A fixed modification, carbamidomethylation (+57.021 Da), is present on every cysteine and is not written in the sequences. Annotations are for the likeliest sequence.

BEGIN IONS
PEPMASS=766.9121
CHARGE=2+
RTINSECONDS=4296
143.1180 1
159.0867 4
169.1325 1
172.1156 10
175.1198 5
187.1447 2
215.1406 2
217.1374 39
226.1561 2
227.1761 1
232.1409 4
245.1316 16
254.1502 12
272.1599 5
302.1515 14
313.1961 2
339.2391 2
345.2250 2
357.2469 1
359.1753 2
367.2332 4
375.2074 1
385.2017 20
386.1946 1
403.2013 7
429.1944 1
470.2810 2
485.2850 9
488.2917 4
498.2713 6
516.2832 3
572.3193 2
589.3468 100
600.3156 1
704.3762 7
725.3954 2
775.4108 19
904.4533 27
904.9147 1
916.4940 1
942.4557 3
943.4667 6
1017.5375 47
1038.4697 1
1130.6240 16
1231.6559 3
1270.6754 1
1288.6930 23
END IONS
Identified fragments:
- 175.1198: y1
- 187.1447: internal-TI-CO
- 215.1406: internal-TI
- 217.1374: a2
- 227.1761: internal-IL
- 232.1409: y2
- 245.1316: b2
- 254.1502: internal-IGT-H2O
- 272.1599: internal-IGT
- 302.1515: b3
- 345.2250: y3
- 375.2074: a4
- 403.2013: b4
- 488.2917: a5
- 498.2713: b5-H2O
- 516.2832: b5
- 572.3193: y5-NH3
- 589.3468: y5
- 704.3762: y6
- 775.4108: y7
- 904.4533: y8
- 1017.5375: y9
- 1130.6240: y10
- 1270.6754: y12-H2O
- 1288.6930: y12
ID: MIGTILEADPFLGR, very strong, 99%
Formula: C69H113N17O20S | Calculated monoisotopic mass: 1531.8069 Da | Explained intensity: 82% | Backbone bonds with an ion: 11 of 13 | Protein match: Large ribosomal subunit assembly factor BipA (bipA, Q578Z6) | Species: Brucella abortus | Measured neutral mass: 1531.810 Da

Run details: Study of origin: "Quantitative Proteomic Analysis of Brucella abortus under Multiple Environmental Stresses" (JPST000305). The sample comes from Brucella abortus. Conditions of this sample: strain: 104-M; material: cells. Enzyme used for proteolysis: trypsin. Tandem mass spectra were obtained on Q Exactive.